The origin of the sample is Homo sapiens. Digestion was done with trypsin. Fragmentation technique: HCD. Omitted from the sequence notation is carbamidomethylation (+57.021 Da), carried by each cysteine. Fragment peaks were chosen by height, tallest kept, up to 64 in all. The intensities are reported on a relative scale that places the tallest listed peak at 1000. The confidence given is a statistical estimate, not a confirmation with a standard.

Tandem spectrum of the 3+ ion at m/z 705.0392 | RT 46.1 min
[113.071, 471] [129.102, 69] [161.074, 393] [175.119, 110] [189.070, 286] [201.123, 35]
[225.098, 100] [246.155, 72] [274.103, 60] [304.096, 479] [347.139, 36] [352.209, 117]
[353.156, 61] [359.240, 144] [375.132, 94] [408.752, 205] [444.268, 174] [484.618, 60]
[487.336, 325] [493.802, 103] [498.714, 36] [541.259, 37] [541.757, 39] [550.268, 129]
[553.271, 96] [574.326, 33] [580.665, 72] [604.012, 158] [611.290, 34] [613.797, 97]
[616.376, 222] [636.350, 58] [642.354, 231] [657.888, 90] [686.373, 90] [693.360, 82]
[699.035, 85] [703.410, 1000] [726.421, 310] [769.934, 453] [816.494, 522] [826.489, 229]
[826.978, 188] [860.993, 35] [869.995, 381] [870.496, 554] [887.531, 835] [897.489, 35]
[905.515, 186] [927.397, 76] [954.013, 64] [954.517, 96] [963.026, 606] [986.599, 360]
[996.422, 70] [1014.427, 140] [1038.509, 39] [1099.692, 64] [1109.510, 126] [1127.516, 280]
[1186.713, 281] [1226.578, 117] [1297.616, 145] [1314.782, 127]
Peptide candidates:
  GMDASLSHQSLVALSEKLAR, 0.99
Elemental formula: C89H153N27O30S | Share of listed intensity explained: 88% | Bond coverage: 18 of 19 | Source protein: HAUS augmin-like complex subunit 1 (HAUS1, Q96CS2) | Organism: Homo sapiens | Precursor neutral mass: 2112.096 Da
Interpreted peaks: 175.12 [y1], 246.16 [y2], 359.24 [y3], 487.34 [y4], 616.38 [y5], 703.41 [y6], 352.21 [y6^2], 816.49 [y7], 408.75 [y7^2], 887.53 [y8], 444.27 [y8^2], 986.60 [y9], 493.80 [y9^2], 1099.69 [y10], 1186.71 [y11], 1314.78 [y12], 657.89 [y12^2], 726.42 [y13^2], 769.93 [y14^2], 826.49 [y15^2], 870.00 [y16^2], 905.52 [y17^2], 604.01 [y17^3], 963.03 [y18^2], 642.35 [y18^3], 189.07 [b2], 304.10 [b3], 375.13 [b4], 927.40 [b9], 1014.43 [b10], 1127.52 [b11], 1226.58 [b12], 613.80 [b12^2], 1297.62 [b13], 686.37 [y6-17], 870.50 [y8-17], 860.99 [y16-18^2], 954.01 [y18-18^2], 954.52 [y18-17^2], 996.42 [b10-18], 498.71 [b10-18^2], 1109.51 [b11-18], 161.07 [a2], 347.14 [a4], 699.04 [p-18^3], 201.12 [int. SL], 225.10 [int. SH], 274.10 [int. DAS], 353.16 [int. SHQ]